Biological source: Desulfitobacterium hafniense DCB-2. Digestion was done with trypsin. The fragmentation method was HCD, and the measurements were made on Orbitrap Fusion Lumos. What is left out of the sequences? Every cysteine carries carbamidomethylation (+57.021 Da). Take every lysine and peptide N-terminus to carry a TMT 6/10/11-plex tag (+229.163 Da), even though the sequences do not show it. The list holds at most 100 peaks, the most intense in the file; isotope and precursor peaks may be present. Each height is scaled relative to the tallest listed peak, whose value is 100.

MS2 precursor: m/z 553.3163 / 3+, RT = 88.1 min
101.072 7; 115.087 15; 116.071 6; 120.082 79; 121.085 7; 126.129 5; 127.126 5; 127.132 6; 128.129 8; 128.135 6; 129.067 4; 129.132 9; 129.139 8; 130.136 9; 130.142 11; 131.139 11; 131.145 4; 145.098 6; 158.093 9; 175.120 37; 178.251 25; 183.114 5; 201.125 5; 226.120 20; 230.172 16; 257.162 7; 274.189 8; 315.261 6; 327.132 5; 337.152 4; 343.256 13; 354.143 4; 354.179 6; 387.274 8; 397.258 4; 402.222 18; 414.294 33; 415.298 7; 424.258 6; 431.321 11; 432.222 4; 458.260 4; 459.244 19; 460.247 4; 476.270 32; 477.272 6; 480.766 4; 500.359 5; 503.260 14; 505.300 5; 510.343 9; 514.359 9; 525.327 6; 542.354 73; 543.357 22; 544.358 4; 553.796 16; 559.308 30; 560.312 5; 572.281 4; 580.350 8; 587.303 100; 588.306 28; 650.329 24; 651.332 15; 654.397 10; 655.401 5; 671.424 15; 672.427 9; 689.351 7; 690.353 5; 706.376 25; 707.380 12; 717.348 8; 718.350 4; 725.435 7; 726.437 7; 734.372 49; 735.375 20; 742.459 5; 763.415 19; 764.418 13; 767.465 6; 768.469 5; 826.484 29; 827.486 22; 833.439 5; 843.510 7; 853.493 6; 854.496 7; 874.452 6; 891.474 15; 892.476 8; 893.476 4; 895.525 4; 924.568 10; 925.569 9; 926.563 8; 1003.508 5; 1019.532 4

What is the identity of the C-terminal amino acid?
Arginine (R)

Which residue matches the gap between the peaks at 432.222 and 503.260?
It works out to 71.038, which fits alanine (A) (residue mass 71.037).

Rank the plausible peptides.
LAQPQQLFAQER
Certainty: high

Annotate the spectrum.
[(120.082, "imm F"), (542.354, "b3"), (175.120, "y1"), (414.294, "b2"), (650.329, "y5"), (543.357, "b3 iso1"), (763.415, "y6"), (230.172, "intact tag"), (891.474, "y7"), (651.332, "y5 iso1"), (503.260, "y4"), (343.256, "b1"), (764.418, "y6 iso1"), (131.139, "reporter"), (130.142, "reporter"), (129.132, "reporter"), (130.136, "reporter"), (158.093, "y1-NH3"), (514.359, "a3"), (129.139, "reporter"), (128.129, "reporter"), (892.476, "y7 iso1"), (101.072, "imm Q"), (415.298, "b2 iso1"), (121.085, "imm F iso1"), (874.452, "y7-NH3"), (127.132, "reporter"), (128.135, "reporter"), (767.465, "b5"), (354.179, "QPQ internal"), (315.261, "a1"), (525.327, "b3-NH3"), (127.126, "reporter"), (126.129, "reporter"), (768.469, "b5 iso1"), (432.222, "y3"), (893.476, "y7 iso2"), (895.525, "b6"), (131.145, "reporter"), (544.358, "b3 iso2"), (1019.532, "y8")]

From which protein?
Peptide chain release factor 3 (prfC, B8G1M0), residues 341 to 352.